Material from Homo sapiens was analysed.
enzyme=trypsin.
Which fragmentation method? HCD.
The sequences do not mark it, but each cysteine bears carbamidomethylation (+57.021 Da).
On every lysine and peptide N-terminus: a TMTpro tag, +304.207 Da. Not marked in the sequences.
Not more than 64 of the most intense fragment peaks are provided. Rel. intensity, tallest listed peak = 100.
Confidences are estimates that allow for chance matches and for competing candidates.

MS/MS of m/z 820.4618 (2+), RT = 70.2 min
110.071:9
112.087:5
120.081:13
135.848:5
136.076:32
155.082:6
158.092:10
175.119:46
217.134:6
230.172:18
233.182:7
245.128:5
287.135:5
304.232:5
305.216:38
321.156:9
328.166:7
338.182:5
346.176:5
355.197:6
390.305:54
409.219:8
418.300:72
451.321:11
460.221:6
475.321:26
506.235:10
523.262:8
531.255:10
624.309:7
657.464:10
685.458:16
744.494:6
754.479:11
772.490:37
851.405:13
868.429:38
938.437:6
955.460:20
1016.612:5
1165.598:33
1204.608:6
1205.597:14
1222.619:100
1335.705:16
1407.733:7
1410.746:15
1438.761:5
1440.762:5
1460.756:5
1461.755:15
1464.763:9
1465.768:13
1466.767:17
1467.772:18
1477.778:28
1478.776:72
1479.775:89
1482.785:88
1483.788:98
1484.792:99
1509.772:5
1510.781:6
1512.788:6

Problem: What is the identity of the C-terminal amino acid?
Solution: R, that is, arginine.

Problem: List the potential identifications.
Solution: IGPLSPFTNAYR, probability 99%

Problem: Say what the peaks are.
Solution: R-NH3 immonium (112.087); F immonium (120.081); Y immonium (136.076); internal GP (155.082); y1-NH3 (158.092); y1 (175.119); internal PF-CO (217.134); internal PF (245.128); internal TNA (287.135); intact tag (305.216); y2-NH3 (321.156); internal PFT-H2O (328.166); y2 (338.182); internal PFT (346.176); internal GPLS (355.197); a1 (390.305); y3 (409.219); b1 (418.300); internal PFTN (460.221); b2 (475.321); y4-NH3 (506.235); y4 (523.262); internal PFTNA (531.255); y5 (624.309); a4 (657.464); b4 (685.458); a5 (744.494); b5-H2O (754.479); b5 (772.490); y7-NH3 (851.405); y7 (868.429); y8-NH3 (938.437); y8 (955.460); b7 (1016.612); y10 (1165.598); y11-H2O (1204.608); y11-NH3 (1205.597); y11 (1222.619)

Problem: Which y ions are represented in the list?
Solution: y1, y2, y3, y4, y5, y7, y8, y10 and y11.

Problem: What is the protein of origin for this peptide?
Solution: Transcription initiation protein SPT3 homolog (SUPT3H, O75486), residues 297 to 308.